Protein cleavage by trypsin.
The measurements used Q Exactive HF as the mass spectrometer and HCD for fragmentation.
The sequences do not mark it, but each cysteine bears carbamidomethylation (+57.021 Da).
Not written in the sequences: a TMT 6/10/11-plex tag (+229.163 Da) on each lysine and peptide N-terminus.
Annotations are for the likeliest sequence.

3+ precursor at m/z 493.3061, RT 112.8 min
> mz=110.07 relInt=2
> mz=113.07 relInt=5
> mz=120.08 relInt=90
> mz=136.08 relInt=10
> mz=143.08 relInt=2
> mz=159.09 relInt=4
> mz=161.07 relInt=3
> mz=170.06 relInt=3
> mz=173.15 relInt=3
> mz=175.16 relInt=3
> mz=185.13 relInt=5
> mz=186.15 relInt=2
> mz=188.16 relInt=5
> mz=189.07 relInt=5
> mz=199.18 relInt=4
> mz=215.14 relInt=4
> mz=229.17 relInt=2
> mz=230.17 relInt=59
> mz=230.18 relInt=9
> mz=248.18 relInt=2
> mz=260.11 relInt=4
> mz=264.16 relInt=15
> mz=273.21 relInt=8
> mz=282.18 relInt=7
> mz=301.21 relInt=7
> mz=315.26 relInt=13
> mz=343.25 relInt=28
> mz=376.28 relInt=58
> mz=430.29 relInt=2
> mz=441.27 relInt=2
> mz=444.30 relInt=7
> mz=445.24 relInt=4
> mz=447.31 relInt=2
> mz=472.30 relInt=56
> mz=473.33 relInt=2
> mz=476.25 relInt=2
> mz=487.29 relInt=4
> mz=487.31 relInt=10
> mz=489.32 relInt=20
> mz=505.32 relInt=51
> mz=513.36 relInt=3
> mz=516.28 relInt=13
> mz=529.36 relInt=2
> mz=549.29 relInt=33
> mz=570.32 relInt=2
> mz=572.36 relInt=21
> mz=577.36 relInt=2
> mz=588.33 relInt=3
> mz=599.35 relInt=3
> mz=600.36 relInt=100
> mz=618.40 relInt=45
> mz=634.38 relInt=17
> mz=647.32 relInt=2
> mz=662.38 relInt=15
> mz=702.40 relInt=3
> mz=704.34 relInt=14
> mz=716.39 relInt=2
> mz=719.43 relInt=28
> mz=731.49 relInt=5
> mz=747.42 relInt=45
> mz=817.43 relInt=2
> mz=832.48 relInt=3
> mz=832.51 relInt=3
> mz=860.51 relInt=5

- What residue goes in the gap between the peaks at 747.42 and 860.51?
  The residue matching the gap of 113.09 is leucine or isoleucine (L/I), residue mass 113.08.

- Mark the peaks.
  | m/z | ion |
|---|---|
| 600.36 | b3 |
| 120.08 | F immonium |
| 230.17 | whole tag |
| 376.28 | y1 |
| 472.30 | b2 |
| 505.32 | y2 |
| 618.40 | y3 |
| 747.42 | b4 |
| 343.25 | b1 |
| 719.43 | a4 |
| 572.36 | a3 |
| 315.26 | a1 |
| 487.31 | y2-H2O |
| 444.30 | a2 |
| 731.49 | y4 |
| 860.51 | b5 |
| 832.51 | a5 |

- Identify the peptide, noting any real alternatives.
  IEQFLLEK (confidence 0.99)

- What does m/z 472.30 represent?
  The peak at m/z 472.30 is assigned to b2, which represents the first 2 residues (IE), charge 1+.

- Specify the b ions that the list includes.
  b1, b2, b3, b4 and b5.

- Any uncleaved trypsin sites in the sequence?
  The peptide contains none.

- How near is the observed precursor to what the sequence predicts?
  The calculated m/z comes out at 493.3059, for an error of +0.5 ppm.